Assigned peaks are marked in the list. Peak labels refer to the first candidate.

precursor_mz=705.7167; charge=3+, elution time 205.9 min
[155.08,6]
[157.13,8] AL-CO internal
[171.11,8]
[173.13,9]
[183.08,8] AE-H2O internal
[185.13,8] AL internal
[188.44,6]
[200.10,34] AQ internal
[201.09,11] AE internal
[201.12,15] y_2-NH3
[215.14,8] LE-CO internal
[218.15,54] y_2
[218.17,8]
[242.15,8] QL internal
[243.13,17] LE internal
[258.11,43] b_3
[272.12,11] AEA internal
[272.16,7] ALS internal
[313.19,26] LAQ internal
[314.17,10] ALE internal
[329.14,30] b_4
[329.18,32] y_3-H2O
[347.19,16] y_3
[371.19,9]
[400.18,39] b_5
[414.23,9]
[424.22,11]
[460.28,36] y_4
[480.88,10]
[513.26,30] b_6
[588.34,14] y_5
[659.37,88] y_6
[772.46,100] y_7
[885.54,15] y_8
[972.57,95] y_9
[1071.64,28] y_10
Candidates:
  GAEAALSALEMVSLLAQLEAK 99%
Molecular formula: C92H159N23O31S
Monoisotopic mass: 2114.1293 Da
Precursor mass error: -0.5 ppm
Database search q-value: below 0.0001
Neutral mass: 2114.128 Da

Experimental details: Biological source: Pseudomonas aeruginosa PAO1. Sample conditions: material: cells; medium: M9 minimal medium; time: 16 h (mid-log phase). Digestion: trypsin. Acquisition instrument: Q Exactive.